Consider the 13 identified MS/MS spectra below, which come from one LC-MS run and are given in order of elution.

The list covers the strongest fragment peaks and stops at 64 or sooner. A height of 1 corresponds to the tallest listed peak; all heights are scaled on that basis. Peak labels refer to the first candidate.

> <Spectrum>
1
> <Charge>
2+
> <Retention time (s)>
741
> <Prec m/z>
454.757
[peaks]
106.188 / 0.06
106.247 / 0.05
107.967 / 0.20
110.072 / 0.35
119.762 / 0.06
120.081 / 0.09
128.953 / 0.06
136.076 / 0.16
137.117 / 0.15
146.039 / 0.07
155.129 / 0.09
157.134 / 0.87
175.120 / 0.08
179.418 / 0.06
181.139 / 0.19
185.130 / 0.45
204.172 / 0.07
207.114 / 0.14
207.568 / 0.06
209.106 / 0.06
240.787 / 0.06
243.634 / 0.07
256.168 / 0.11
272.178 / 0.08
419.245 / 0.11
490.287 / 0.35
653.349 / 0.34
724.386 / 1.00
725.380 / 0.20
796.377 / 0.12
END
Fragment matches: 110.072: Imm-H | 136.076: Imm-Y | 157.134: a2 | 181.139: y1 | 185.130: b2 | 256.168: b3 | 419.245: y3 | 490.287: y4 | 653.349: y5 | 724.386: y6
Best candidate: AIAYATHR(+6.02)
Certainty: confident, 99%
Competing matches: nothing close

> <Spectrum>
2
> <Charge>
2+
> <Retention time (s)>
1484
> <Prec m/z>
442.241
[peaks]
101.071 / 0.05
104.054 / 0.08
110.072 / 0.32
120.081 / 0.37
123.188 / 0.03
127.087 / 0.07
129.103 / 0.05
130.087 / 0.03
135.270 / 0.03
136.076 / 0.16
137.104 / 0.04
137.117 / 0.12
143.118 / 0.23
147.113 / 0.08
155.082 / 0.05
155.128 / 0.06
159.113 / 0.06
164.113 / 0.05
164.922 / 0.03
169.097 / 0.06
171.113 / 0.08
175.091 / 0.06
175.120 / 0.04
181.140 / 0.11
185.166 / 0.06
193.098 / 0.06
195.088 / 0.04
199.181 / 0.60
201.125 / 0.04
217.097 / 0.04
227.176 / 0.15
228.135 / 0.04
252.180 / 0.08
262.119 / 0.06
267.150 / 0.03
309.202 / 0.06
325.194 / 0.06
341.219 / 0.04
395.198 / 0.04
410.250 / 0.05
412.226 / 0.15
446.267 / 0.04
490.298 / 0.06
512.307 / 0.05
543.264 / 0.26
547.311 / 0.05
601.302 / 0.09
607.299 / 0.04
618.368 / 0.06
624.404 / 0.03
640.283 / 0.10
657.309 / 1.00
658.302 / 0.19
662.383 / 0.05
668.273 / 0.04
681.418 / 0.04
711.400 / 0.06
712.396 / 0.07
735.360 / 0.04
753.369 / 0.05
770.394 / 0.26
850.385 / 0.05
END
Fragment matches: 104.054: Imm-M | 164.113: y1-NH3 | 181.140: y1 | 199.181: a2 | 227.176: b2 | 228.135: int. LN | 325.194: y3 | 341.219: b3 | 395.198: y4-NH3 | 412.226: y4 | 543.264: y5 | 640.283: y6-NH3 | 657.309: y6 | 753.369: y7-NH3 | 770.394: y7
Best candidate: ILNMSSGR(+6.02)
Certainty: confident, 99%
Competing matches: nothing close

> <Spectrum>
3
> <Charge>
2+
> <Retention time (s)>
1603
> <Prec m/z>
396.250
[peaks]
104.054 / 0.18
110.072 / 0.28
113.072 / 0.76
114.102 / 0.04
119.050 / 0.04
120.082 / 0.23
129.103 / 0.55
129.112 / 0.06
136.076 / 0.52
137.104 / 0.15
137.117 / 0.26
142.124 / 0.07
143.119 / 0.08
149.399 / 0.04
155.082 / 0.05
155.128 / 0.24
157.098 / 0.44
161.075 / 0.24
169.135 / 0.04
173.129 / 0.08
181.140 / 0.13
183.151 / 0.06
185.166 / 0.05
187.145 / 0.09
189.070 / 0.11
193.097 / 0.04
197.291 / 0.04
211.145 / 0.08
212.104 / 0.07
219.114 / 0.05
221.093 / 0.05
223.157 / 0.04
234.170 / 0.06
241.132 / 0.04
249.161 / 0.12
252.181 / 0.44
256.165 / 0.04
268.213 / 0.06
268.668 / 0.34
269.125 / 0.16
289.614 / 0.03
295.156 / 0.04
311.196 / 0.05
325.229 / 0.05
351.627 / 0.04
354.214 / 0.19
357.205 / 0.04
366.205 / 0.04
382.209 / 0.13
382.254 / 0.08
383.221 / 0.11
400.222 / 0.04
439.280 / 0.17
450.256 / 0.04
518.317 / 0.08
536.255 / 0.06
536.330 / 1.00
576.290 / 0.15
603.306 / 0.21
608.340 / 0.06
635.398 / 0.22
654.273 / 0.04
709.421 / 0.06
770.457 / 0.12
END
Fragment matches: 129.103: a2 | 137.117: y1-H2O | 155.128: y1 | 157.098: b2 | 212.104: int. PGG | 256.165: b3 | 268.213: y2 | 268.668: y6++ | 269.125: int. PGGG | 325.229: y3 | 382.209: int. PGGGL | 382.254: y4 | 439.280: y5 | 536.330: y6 | 635.398: y7
Best candidate: GVVPGGGLK(+8.01)
Certainty: confident, 99%
Competing matches: nothing close

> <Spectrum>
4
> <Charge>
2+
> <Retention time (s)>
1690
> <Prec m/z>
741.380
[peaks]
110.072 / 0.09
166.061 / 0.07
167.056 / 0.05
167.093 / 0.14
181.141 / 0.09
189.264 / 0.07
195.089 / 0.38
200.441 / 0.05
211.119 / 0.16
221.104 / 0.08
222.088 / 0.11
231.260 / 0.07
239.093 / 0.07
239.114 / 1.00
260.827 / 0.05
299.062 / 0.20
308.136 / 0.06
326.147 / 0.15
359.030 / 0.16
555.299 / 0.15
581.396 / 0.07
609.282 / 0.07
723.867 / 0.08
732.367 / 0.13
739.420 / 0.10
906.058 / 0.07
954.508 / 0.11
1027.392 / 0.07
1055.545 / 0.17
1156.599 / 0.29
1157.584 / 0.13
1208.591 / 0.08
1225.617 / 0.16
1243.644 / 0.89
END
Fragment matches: 110.072: Imm-H | 181.141: y1 | 211.119: a2 | 221.104: b2-H2O | 239.114: b2 | 308.136: b3-H2O | 326.147: b3 | 555.299: y5 | 732.367: prec-H2O++ | 739.420: y7 | 954.508: y9 | 1055.545: y10 | 1156.599: y11 | 1225.617: y12-H2O | 1243.644: y12
Best candidate: THSTTSQAISVGMR(+6.02)
Certainty: confident, 99%
Competing matches: nothing close

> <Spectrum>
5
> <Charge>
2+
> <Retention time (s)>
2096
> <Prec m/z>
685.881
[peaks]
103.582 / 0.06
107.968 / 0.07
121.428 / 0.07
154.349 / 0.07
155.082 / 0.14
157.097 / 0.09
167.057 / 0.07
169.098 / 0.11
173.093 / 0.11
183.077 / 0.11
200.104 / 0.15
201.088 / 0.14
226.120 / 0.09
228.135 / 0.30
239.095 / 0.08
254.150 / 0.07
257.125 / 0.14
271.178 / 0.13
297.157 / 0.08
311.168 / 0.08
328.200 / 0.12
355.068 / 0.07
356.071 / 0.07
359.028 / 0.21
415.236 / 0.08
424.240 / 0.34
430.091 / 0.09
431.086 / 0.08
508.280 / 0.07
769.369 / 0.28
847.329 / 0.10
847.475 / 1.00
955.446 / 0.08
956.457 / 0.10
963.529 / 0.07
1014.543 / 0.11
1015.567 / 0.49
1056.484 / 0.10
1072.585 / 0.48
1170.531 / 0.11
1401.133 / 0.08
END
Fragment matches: 155.082: int. GP | 157.097: b2 | 169.098: int. PA | 200.104: int. GAA | 226.120: int. AGP | 228.135: b3 | 257.125: int. GAAG | 297.157: int. AAGP | 415.236: y9-H2O++ | 424.240: y9++ | 508.280: y11++ | 847.475: y9 | 1015.567: y11 | 1072.585: y12
Best candidate: VGAAGPAPGTGSGPLR(+6.02)
Certainty: fairly confident, 85%
Competing matches: anything else, doubtful, 15%

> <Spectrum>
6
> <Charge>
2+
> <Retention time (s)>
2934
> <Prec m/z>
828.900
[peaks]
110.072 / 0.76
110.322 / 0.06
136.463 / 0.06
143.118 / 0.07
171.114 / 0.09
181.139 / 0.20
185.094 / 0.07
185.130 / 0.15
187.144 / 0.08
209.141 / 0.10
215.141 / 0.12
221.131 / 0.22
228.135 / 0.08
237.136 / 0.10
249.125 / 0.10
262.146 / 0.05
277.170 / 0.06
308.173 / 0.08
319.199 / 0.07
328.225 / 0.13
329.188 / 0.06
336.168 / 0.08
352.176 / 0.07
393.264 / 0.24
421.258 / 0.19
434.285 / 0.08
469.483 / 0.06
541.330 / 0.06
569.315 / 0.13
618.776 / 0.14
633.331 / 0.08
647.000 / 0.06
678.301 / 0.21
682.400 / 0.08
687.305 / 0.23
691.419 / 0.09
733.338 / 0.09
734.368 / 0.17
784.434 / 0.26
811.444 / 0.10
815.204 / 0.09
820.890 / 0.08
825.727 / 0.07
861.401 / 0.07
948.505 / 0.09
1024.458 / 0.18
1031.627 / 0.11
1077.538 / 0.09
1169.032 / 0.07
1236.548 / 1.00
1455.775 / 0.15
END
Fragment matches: 110.072: Imm-H | 143.118: int. AV-CO | 171.114: int. AV | 181.139: y1 | 185.130: b2 | 209.141: int. VH-CO | 237.136: int. VH | 308.173: int. AVH | 393.264: a4 | 421.258: b4 | 618.776: y11++ | 633.331: b6 | 678.301: y12-H2O++ | 687.305: y12++ | 733.338: y7 | 861.401: y8 | 1024.458: y9 | 1236.548: y11
Best candidate: IAVHPDYQGMGYGSR(+6.02)
Certainty: confident, 99%
Competing matches: nothing close

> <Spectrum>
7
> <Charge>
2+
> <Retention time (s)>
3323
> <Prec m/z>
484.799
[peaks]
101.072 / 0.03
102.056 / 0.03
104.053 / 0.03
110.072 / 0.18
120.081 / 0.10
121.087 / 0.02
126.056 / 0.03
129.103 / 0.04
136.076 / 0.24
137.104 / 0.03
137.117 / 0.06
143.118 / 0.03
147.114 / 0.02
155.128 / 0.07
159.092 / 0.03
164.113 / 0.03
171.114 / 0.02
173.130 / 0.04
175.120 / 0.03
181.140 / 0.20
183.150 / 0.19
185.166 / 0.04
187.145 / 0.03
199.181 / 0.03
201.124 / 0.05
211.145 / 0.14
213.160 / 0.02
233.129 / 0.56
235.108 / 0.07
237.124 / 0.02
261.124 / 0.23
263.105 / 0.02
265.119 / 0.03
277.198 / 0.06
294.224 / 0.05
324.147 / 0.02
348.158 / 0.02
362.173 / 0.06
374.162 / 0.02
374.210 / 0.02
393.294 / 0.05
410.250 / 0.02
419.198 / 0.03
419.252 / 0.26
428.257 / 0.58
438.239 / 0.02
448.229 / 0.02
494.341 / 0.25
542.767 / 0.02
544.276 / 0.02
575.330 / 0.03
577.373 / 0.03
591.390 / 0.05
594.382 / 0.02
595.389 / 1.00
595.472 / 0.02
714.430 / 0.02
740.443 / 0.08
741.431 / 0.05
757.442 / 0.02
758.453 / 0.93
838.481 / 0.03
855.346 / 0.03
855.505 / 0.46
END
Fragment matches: 136.076: Imm-Y | 164.113: y1-NH3 | 173.130: int. TV-CO | 181.140: y1 | 183.150: a2 | 185.166: int. VL-CO | 201.124: int. TV | 211.145: b2 | 213.160: int. VL | 233.129: int. PY-CO | 237.124: int. YT-CO | 261.124: int. PY | 265.119: int. YT | 277.198: y2-NH3 | 294.224: y2 | 362.173: int. PYT | 374.210: b3 | 393.294: y3 | 419.252: y7-H2O++ | 428.257: y7++ | 494.341: y4 | 577.373: y5-H2O | 595.389: y5 | 740.443: y6-H2O | 741.431: y6-NH3 | 758.453: y6 | 838.481: y7-NH3 | 855.505: y7
Best candidate: IPYTTVLR(+6.02)
Certainty: confident, 99%
Competing matches: nothing close

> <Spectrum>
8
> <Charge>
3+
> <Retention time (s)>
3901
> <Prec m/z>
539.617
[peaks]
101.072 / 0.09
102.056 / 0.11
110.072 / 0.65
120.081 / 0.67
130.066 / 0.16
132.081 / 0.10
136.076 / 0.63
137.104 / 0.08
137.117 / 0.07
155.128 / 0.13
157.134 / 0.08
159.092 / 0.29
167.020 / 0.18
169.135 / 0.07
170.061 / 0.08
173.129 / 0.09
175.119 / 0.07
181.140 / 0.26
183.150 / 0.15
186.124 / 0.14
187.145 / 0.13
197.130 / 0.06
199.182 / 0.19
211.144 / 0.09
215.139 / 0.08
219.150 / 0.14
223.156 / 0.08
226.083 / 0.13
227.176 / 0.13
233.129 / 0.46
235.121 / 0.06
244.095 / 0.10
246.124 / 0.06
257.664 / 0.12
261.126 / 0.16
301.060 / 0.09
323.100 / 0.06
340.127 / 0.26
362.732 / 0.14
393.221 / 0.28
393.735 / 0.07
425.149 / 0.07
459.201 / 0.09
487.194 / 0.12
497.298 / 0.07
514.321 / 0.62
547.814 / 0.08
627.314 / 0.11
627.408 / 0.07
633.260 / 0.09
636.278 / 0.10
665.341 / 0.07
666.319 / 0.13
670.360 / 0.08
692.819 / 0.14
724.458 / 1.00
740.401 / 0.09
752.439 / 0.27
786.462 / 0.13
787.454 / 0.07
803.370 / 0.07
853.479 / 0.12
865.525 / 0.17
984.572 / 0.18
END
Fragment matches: 101.072: Imm-Q | 102.056: a1 | 110.072: Imm-H | 120.081: Imm-F | 136.076: Imm-Y | 181.140: y1 | 183.150: int. PL-CO | 211.144: int. PL | 226.083: b2-H2O | 233.129: int. PY-CO | 235.121: int. PH | 244.095: b2 | 257.664: y4++ | 261.126: int. PY | 340.127: b3-H2O | 362.732: y6++ | 487.194: b4-H2O | 497.298: y4-NH3 | 514.321: y4 | 627.408: y5 | 633.260: b5 | 724.458: y6 | 984.572: y8
Best candidate: ENNFQPYPLPHVR(+6.02)
Certainty: confident, 99%
Competing matches: nothing close

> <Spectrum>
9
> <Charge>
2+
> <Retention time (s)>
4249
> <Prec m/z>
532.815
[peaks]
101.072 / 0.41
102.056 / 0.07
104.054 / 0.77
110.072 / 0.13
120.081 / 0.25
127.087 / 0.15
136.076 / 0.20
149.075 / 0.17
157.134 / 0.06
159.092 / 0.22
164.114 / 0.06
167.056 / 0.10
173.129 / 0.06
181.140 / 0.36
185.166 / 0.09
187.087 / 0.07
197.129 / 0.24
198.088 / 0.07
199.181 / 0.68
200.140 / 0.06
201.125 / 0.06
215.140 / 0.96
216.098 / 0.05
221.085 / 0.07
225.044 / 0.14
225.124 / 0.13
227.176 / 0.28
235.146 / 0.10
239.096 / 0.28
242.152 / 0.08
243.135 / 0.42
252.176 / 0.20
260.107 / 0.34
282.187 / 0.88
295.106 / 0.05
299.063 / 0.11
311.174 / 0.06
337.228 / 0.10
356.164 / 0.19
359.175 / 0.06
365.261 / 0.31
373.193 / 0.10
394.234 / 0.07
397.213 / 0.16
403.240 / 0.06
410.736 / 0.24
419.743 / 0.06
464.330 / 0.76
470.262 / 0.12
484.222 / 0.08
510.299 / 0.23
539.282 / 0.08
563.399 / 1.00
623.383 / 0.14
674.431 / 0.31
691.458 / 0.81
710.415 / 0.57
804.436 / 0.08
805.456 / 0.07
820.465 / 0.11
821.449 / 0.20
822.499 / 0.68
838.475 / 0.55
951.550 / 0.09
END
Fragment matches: 101.072: Imm-Q | 102.056: a1 | 104.054: Imm-M | 164.114: y1-NH3 | 181.140: y1 | 215.140: a2 | 225.124: b2-H2O | 243.135: b2 | 252.176: y2 | 260.107: int. MQ | 356.164: b3-H2O | 359.175: int. MQV | 365.261: y3 | 373.193: int. LMQ | 403.240: y7-NH3++ | 464.330: y4 | 484.222: b4-H2O | 563.399: y5 | 674.431: y6-NH3 | 691.458: y6 | 822.499: y7
Best candidate: ELMQVVLAR(+6.02)
Certainty: confident, 99%
Competing matches: nothing close

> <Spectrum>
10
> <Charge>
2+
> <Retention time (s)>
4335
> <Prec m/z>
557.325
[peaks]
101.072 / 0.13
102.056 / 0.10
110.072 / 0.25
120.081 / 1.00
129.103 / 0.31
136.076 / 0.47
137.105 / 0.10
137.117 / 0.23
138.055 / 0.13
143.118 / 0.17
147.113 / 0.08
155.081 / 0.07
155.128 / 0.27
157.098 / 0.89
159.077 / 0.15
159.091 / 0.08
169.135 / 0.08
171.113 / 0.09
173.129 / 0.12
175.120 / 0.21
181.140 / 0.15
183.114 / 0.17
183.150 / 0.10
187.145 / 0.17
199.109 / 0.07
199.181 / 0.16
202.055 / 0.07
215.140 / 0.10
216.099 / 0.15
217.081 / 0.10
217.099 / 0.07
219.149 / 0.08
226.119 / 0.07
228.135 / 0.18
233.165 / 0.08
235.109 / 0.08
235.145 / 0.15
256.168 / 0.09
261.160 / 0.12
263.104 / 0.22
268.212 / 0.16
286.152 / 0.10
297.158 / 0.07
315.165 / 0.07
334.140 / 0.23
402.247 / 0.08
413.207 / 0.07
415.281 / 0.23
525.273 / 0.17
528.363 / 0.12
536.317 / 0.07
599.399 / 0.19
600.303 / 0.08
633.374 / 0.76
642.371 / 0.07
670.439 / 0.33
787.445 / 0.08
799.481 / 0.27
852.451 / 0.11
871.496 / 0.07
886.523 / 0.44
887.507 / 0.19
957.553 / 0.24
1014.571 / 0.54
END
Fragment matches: 102.056: Imm-E | 120.081: Imm-F | 129.103: a2 | 137.117: y1-H2O | 155.128: y1 | 157.098: b2 | 159.077: int. AS | 216.099: int. GAS | 217.081: int. SE | 228.135: b3 | 233.165: int. LF-CO | 256.168: int. AAL | 261.160: int. LF | 268.212: y2 | 297.158: b4-H2O | 315.165: b4 | 415.281: y3 | 528.363: y4 | 599.399: y5 | 670.439: y6 | 799.481: y7 | 886.523: y8 | 957.553: y9 | 1014.571: y10
Best candidate: VGASEAALFLK(+8.01)
Certainty: confident, 99%
Competing matches: nothing close

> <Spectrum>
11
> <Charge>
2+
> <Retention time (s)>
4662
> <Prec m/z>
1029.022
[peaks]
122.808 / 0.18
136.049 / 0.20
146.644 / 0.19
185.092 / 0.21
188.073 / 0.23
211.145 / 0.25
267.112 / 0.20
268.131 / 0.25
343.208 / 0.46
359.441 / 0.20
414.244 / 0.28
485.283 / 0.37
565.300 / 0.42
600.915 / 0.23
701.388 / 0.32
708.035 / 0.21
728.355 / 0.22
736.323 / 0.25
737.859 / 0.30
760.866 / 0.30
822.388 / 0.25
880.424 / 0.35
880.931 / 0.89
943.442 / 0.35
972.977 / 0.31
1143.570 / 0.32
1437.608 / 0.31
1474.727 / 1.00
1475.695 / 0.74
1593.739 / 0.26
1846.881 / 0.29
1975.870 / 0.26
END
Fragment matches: 185.092: int. PS | 211.145: b2 | 343.208: y3 | 414.244: y4 | 485.283: y5 | 565.300: b6-H2O | 728.355: y7 | 737.859: y14++ | 880.424: y17++ | 943.442: y9 | 1143.570: y11 | 1474.727: y14 | 1846.881: y18
Best candidate: LPSPTSPFSSLSQDQAATSK(+8.01)
Certainty: fairly confident, 90%
Competing matches: nothing close

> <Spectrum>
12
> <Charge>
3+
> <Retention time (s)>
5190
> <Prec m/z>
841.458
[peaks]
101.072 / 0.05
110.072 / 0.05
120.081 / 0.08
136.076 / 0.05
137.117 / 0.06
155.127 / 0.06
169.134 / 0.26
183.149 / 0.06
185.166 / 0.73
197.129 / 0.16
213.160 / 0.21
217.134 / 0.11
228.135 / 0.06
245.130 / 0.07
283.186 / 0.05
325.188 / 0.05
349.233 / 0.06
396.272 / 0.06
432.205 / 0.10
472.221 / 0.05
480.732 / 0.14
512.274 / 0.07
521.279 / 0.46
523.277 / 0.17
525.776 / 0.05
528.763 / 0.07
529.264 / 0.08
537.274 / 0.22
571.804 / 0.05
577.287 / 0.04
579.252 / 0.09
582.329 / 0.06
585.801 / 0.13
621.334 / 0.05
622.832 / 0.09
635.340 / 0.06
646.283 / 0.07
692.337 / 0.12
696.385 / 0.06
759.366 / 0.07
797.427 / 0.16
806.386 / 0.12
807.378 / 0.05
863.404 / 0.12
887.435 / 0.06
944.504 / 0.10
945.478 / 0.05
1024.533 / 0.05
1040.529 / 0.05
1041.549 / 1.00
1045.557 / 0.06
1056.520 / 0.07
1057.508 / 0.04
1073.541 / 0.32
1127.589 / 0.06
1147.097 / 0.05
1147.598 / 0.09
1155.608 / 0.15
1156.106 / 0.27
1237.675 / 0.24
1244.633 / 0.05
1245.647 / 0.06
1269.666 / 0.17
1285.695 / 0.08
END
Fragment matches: 101.072: Imm-Q | 110.072: Imm-H | 120.081: Imm-F | 137.117: y1-H2O | 155.127: y1 | 169.134: int. PV-CO | 185.166: a2 | 197.129: int. PV | 213.160: b2 | 217.134: int. PF-CO | 228.135: int. LN | 245.130: int. PF | 283.186: y2 | 396.272: y3 | 512.274: y9-H2O++ | 521.279: y9++ | 579.252: int. PSQEH | 582.329: y5 | 646.283: int. PFTNGE | 692.337: int. PSQEHL | 696.385: y6 | 797.427: y7 | 944.504: y8 | 1024.533: y9-NH3 | 1041.549: y9 | 1147.097: y21-NH3++ | 1147.598: y21-NH3++ 13C | 1155.608: y21++ | 1156.106: y21++ 13C | 1237.675: y11 | 1285.695: b12
Best candidate: VIPSQEHLNGPLPVPFTNGEIQK(+8.01)
Certainty: fairly confident, 90%
Competing matches: nothing close

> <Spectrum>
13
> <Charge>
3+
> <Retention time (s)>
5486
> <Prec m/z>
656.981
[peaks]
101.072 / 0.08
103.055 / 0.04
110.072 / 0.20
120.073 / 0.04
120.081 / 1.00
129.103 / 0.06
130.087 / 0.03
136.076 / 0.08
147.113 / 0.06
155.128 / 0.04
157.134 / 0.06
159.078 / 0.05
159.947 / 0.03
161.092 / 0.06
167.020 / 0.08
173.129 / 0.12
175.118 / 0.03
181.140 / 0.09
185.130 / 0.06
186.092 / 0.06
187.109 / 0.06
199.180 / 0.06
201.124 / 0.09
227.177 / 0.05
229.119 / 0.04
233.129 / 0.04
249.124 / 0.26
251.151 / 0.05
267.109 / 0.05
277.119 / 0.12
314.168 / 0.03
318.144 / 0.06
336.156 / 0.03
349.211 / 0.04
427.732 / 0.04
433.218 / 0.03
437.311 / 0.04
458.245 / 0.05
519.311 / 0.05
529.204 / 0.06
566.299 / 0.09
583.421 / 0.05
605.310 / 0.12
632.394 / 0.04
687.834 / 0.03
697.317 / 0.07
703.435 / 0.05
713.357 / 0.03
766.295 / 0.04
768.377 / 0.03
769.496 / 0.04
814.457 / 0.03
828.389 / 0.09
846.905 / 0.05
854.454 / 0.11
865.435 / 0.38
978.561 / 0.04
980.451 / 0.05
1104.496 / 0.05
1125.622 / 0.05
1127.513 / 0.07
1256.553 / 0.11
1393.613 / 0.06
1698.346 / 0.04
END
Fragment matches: 110.072: Imm-H | 120.081: Imm-F | 136.076: Imm-Y | 181.140: y1 | 187.109: int. SV | 249.124: a2 | 251.151: int. IH | 267.109: int. HE | 277.119: b2 | 336.156: a3 | 433.218: y6++ | 458.245: y3 | 529.204: int. HEFD | 605.310: y4 | 697.317: y10++ | 713.357: b6 | 768.377: y5 | 846.905: y13++ | 865.435: y6 | 980.451: y7 | 1104.496: b9 | 1127.513: y8 | 1256.553: y9 | 1393.613: y10
Best candidate: FESVIHEFDPYFNYR(+6.02)
Certainty: confident, 99%
Competing matches: nothing close

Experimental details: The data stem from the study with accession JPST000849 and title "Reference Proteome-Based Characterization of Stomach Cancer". The sample analysed here came from Homo sapiens. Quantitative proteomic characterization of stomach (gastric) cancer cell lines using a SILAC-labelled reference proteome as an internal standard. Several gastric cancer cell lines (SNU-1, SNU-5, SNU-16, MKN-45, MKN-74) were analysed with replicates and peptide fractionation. Sample conditions: strain: SNU-16; material: cells; health: stomach cancer; fraction: fraction 6. Digestion: trypsin. Spectra were recorded on Q Exactive using HCD fragmentation.